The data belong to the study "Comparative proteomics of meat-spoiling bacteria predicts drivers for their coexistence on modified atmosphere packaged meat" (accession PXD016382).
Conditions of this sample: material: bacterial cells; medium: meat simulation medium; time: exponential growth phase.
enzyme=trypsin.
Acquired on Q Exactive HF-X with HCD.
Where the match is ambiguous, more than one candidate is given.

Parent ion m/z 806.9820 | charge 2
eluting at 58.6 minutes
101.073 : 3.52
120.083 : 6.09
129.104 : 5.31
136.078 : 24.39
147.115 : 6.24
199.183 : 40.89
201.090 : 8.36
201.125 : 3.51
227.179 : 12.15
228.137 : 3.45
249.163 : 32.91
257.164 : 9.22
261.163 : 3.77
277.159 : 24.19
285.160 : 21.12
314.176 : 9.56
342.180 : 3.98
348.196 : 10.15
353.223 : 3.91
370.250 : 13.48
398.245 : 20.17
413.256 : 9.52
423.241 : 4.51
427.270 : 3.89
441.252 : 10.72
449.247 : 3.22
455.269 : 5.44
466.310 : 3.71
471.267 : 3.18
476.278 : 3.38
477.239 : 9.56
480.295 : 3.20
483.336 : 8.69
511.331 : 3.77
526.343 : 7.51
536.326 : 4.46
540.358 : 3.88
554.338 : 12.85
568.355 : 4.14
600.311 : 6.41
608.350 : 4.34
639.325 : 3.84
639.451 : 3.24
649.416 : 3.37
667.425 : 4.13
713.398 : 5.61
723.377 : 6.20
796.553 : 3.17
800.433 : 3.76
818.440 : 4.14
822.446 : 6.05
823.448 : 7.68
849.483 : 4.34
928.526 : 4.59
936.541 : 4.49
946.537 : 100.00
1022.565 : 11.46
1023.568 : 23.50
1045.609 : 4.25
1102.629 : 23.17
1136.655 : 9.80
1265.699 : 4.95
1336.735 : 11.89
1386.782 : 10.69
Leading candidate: IIGGGIGVPPLYELSK - secure
Modified residues: none
Chemical formula: C76H125N17O21
Calculated monoisotopic mass: 1611.9236 Da
Mass error: +16.0 ppm
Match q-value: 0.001
Precursor neutral mass: 1611.949 Da
Peptide ends: one end was not made by the enzyme
Residues the ladder does not order: P10-Y12, E13-S15
Fragment assignments: 147.115 (y1) | 476.278 (y4) | 849.483 (y7) | 946.537 (y8) | 1045.609 (y9) | 1102.629 (y10) | 1386.782 (y14) | 227.179 (b2) | 398.245 (b5) | 511.331 (b6) | 568.355 (b7) | 667.425 (b8) | 129.104 (y1-H2O) | 928.526 (y8-H2O) | 649.416 (b8-H2O) | 199.183 (a2) | 370.250 (a5) | 483.336 (a6) | 540.358 (a7) | 201.125 (int. LS) | 228.137 (int. IGG) | 249.163 (int. LY-CO) | 277.159 (int. LY) | 285.160 (int. IGGG) | 471.267 (int. PPLY) | 600.311 (int. PPLYE) | 713.398 (int. PPLYEL) | 136.078 (immonium Y)